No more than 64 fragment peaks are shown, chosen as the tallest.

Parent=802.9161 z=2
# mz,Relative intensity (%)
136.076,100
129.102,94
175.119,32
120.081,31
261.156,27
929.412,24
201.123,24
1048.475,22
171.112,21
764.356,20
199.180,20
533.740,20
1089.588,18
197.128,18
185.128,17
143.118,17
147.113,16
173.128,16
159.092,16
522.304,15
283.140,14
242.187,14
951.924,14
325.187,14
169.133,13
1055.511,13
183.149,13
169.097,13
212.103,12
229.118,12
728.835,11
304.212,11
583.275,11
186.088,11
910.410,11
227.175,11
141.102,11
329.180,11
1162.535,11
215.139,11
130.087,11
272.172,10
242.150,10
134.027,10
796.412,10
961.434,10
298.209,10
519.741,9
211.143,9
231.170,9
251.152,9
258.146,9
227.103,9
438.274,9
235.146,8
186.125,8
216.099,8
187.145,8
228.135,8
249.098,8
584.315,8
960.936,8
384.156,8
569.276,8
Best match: AVASC(+58.01)SEEAVQVLLK, probability 0.90
Modifications: carboxymethylation on C5 | Calculated mass: 1603.8127 Da | Precursor mass error: +3.1 ppm | Bond coverage: 4 of 14 | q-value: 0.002 | Stretches of unproven order: A1-V2, C5-L14
Matched peaks:
129.10  y1-H2O
171.11  b2
143.12  a2
147.11  y1
242.19  y2-H2O
329.18  b4
130.09  y1-NH3
242.15  b3

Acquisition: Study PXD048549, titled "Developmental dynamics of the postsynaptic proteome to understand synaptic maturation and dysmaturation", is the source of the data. The study's record names Callithrix jacchus and Mus musculus. enzyme=trypsin. Recorded with HCD fragmentation (instrument: Q Exactive HF-X).